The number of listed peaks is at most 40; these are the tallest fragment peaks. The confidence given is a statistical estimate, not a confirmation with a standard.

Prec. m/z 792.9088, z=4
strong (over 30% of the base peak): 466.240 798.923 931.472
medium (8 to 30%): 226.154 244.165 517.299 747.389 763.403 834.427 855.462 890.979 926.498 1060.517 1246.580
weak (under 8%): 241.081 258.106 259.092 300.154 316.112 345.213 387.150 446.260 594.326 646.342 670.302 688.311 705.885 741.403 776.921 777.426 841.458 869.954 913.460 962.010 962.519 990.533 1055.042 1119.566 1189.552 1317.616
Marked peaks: 244.165: y2 +PK; 345.213: y3 +T; 446.260: y4 +T; 517.299: y5 +A; 646.342: y6 +E; 747.389: y7 +T; 834.427: y8 +S; 931.472: y9 +P; 466.240: y9++; 1060.517: y10 +E; 1189.552: y11 +E; 1246.580: y12 +G; 1317.616: y13 +A; 300.154: b3 +VAE; 763.403: b14++; 798.923: b15++ +A; 855.462: b16++ +L; 890.979: b17++ +A; 594.326: b17+++; 926.498: b18++ +A; 962.010: b19++ +A; 990.533: b20++ +G; 1055.042: b21++ +E; 1119.566: b22++ +E; 226.154: y2-H2O; 913.460: y9-H2O; 241.081: int EE-H2O; 258.106: int AGE; 259.092: int EE; 316.112: int GEE; 387.150: int AGEE; 962.519: b19++ M+1
Peptide: VAEPKPSKQDLFNAALAAAGEEPSTEATTPK
Confidence: 0.99
Lower-ranked matches: n/a
Mods: none | Chemical formula: C138H222N36O49 | Calculated mass: 3167.5986 Da | Cleavages seen: 17 of 30 | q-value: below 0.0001 | Protein: Small ribosomal subunit protein bS16 (rpsP, A0A9R0NTQ6) | Neutral mass: 3167.606 Da

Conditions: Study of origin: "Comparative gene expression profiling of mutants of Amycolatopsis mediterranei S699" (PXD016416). Origin (species): Amycolatopsis mediterranei S699. Proteins were cut into peptides with trypsin. Mass spectrometer: Q Exactive.